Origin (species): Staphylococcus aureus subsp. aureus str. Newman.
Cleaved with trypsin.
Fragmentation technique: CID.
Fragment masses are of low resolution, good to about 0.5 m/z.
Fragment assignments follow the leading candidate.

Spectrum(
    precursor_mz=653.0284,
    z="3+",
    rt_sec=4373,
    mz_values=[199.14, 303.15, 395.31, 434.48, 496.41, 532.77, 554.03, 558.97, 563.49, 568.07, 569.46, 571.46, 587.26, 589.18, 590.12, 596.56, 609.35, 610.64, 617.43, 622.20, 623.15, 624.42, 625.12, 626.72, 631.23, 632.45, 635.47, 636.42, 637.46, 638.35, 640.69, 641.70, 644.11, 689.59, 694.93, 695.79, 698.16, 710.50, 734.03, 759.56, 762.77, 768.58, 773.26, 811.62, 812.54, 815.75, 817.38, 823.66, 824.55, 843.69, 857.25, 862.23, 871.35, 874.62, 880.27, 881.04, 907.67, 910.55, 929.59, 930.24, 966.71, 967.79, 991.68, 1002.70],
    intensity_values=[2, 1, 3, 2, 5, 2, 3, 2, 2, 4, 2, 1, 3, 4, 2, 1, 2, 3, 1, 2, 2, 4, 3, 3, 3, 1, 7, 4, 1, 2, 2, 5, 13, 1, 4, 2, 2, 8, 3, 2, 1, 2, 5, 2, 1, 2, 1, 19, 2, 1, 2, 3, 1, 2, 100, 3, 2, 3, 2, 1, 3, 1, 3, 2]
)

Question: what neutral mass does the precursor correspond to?
Result 1956.063 Da; calc: (m/z − 1.00728) × 3.

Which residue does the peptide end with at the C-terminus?
Lysine (K).

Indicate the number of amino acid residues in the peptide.
18 residues long.

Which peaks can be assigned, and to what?
710.50 y6 | 991.68 y9 | 496.41 y9²⁺ | 554.03 y10²⁺ | 694.93 y13²⁺ | 773.26 y14²⁺ | 880.27 y16²⁺ | 929.59 y17²⁺ | 569.46 b5 | 966.71 b9 | 568.07 b11²⁺ | 624.42 b12²⁺ | 698.16 b13²⁺ | 395.31 b4-H2O | 823.66 y7 or y15²⁺ | 967.79 b9+i

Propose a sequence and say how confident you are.
VVITRPANDPALFESTVK, 0.99

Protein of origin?
Uncharacterized protein (NWMN_2002, A0A0H3K9L8), residues 87 to 104.

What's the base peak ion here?
m/z 880.27: y16²⁺, the last 16 residues (ITRPANDPALFESTVK), charge 2+.